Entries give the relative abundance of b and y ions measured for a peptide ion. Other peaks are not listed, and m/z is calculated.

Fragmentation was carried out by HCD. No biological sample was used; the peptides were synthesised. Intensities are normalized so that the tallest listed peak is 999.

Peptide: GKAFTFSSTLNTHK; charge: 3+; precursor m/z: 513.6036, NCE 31
147.113	347	y(1)
186.124	900	b(2)
257.161	224	b(3)
284.172	425	y(2)
306.677	138	y(5)++
357.201	326	y(6)++
370.192	93	b(7)++
385.219	286	y(3)
400.717	254	y(7)++
404.229	184	b(4)
444.233	242	y(8)++
464.232	56	b(9)++
499.262	999	y(4)
505.277	432	b(5)
517.767	247	y(9)++
568.291	313	y(10)++
612.346	943	y(5)
641.825	227	y(11)++
652.345	371	b(6)
677.344	349	y(12)++
713.394	740	y(6)
739.377	176	b(7)
800.426	869	y(7)
826.409	93	b(8)
887.458	741	y(8)
927.457	152	b(9)
1034.526	269	y(9)
1135.574	122	y(10)

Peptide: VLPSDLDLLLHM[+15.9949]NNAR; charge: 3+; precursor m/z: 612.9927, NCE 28
175.119	6	y(1)
213.160	138	b(2)
360.199	5	y(3)
379.672	36	y(6)++
436.214	7	y(7)++
474.242	23	y(4)
492.756	6	y(8)++
549.298	54	y(9)++
606.811	28	y(10)++
621.277	50	y(5)
663.353	77	y(11)++
720.867	150	y(12)++
758.336	92	y(6)
764.383	281	y(13)++
812.909	999	y(14)++
869.451	7	y(15)++
871.420	73	y(7)
984.504	36	y(8)
1097.588	14	y(9)
1212.615	13	y(10)

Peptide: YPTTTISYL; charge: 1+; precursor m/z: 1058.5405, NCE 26
261.123	112	b(2)
295.165	52	y(2)
362.171	117	b(3)
382.197	71	y(3)
463.219	213	b(4)
495.281	42	y(4)
564.266	502	b(5)
596.329	52	y(5)
677.350	999	b(6)
697.377	42	y(6)
764.383	653	b(7)
798.424	37	y(7)
895.477	158	y(8)
927.446	402	b(8)

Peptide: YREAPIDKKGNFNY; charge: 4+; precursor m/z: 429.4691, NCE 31
182.081	362	y(1)
225.111	80	b(3)++
260.629	155	b(4)++
296.124	11	y(2)
309.156	585	b(5)++
320.172	103	b(2)
365.698	24	b(6)++
371.680	12	y(6)++
423.211	32	b(7)++
424.895	290	b(11)+++
449.214	355	b(3)
473.917	26	b(12)+++
511.932	129	b(13)+++
520.251	999	b(4)
551.306	22	b(9)++
579.817	21	b(10)++
598.309	45	y(10)++
617.304	54	b(5)
633.828	13	y(11)++
636.838	57	b(11)++
710.373	71	b(12)++
730.388	74	b(6)
845.415	114	b(7)

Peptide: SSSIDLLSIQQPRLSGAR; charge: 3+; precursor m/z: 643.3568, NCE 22
175.071	68	b(2)
175.119	17	y(1)
262.103	53	b(3)
375.187	60	b(4)
378.727	75	y(7)++
442.757	122	y(8)++
490.214	117	b(5)
506.786	204	y(9)++
563.328	222	y(10)++
603.298	83	b(6)
606.844	999	y(11)++
663.386	818	y(12)++
716.383	102	b(7)
719.928	311	y(13)++
777.442	894	y(14)++
803.415	22	b(8)
833.984	135	y(15)++
841.957	17	b(16)++
877.500	185	y(16)++

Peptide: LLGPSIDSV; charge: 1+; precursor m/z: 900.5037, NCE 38
118.086	111	y(1)
205.118	790	y(2)
227.175	999	b(2)
284.197	626	b(3)
320.145	324	y(3)
433.229	142	y(4)
468.282	239	b(5)
520.261	62	y(5)
617.314	499	y(6)
674.336	183	y(7)
787.420	31	y(8)

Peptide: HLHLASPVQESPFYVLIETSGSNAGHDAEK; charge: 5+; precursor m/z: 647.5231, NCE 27
147.113	172	y(1)
251.150	65	b(2)
330.185	67	b(6)++
347.193	62	y(3)
378.711	108	b(7)++
428.245	143	b(8)++
432.895	69	b(12)+++
462.219	79	y(4)
492.275	294	b(9)++
493.220	231	y(10)++
536.272	72	b(14)+++
536.736	213	y(11)++
556.796	321	b(10)++
572.330	74	b(5)
587.260	490	y(12)++
599.278	68	y(5)
600.312	329	b(11)++
648.838	127	b(12)++
651.781	850	y(13)++
656.300	213	y(6)
659.362	179	b(6)
678.997	137	y(19)+++
708.323	999	y(14)++
722.373	968	b(13)++
727.337	97	y(7)
764.866	622	y(15)++
803.904	931	b(14)++
814.400	361	y(16)++
853.438	652	b(15)++
855.484	219	b(8)
895.931	158	y(17)++
909.981	126	b(16)++
928.412	92	y(9)
966.523	72	b(17)++
985.433	119	y(10)
1017.992	108	y(19)++
1072.465	197	y(11)
1112.585	77	b(10)
1173.513	202	y(12)
1199.617	110	b(11)
1302.556	105	y(13)

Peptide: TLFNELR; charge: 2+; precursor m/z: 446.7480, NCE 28
175.119	27	y(1)
215.139	195	b(2)
266.148	1	y(4)++
288.203	62	y(2)
339.682	36	y(5)++
362.207	7	b(3)
396.224	16	y(6)++
417.246	33	y(3)
476.250	1	b(4)
531.289	176	y(4)
605.293	1	b(5)
678.357	999	y(5)
791.441	37	y(6)

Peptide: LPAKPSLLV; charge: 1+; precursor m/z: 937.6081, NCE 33
211.144	811	b(2)
231.170	82	y(2)
282.181	747	b(3)
344.254	52	y(3)
410.276	999	b(4)
507.329	135	b(5)
528.339	770	y(5)
594.361	329	b(6)
656.434	423	y(6)
707.445	736	b(7)
727.471	40	y(7)
820.529	518	b(8)
824.524	264	y(8)

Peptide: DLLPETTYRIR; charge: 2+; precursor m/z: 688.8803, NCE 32
175.119	142	y(1)
229.118	448	b(2)
288.203	29	y(2)
342.202	46	b(3)
354.711	7	y(5)++
405.235	131	y(6)++
439.255	3	b(4)
444.304	10	y(3)
469.756	11	y(7)++
518.283	999	y(8)++
574.825	207	y(9)++
607.367	17	y(4)
631.367	637	y(10)++
708.415	28	y(5)
809.463	53	y(6)
938.505	36	y(7)
1035.558	375	y(8)
1089.557	36	b(9)
1148.642	15	y(9)
1202.642	26	b(10)

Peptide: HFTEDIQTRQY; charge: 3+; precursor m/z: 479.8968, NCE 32
182.081	848	y(1)
285.135	507	b(2)
310.140	29	y(2)
315.630	15	b(5)++
386.182	73	b(3)
466.241	86	y(3)
515.225	150	b(4)
564.775	26	b(9)++
567.289	604	y(4)
630.252	999	b(5)
695.347	560	y(5)
743.336	98	b(6)
808.431	17	y(6)

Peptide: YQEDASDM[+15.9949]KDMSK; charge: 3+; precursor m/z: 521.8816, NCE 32
147.113	326	y(1)
234.145	386	y(2)
292.129	710	b(2)
365.185	479	y(3)
378.175	353	y(6)++
421.172	75	b(3)
435.688	71	y(7)++
479.204	270	y(8)++
480.212	358	y(4)
514.723	507	y(9)++
536.199	38	b(4)
572.236	451	y(10)++
607.236	18	b(5)
608.307	190	y(5)
636.758	999	y(11)++
700.787	223	y(12)++
755.343	199	y(6)
809.295	21	b(7)
870.370	171	y(7)
957.402	238	y(8)
1028.439	111	y(9)
1143.466	71	y(10)

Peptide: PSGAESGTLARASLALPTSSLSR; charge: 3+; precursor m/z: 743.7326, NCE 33
175.119	101	y(1)
185.092	273	b(2)
242.114	193	b(3)
313.151	174	b(4)
374.203	124	y(7)++
430.745	21	y(8)++
442.193	111	b(5)
466.264	113	y(9)++
514.262	46	b(11)++
529.225	36	b(6)
549.299	63	y(5)
549.781	23	b(12)++
593.297	67	b(13)++
649.839	51	b(14)++
650.347	98	y(6)
679.891	36	y(13)++
685.357	133	b(15)++
715.410	64	y(14)++
741.899	54	b(16)++
747.400	583	y(7)
771.952	38	y(15)++
822.476	66	y(16)++
850.986	269	y(17)++
860.484	89	y(8)
894.502	552	y(18)++
931.521	112	y(9)
959.024	405	y(19)++
994.542	359	y(20)++
1023.053	670	y(21)++
1066.569	999	y(22)++
1369.707	34	b(15)
1482.791	33	b(16)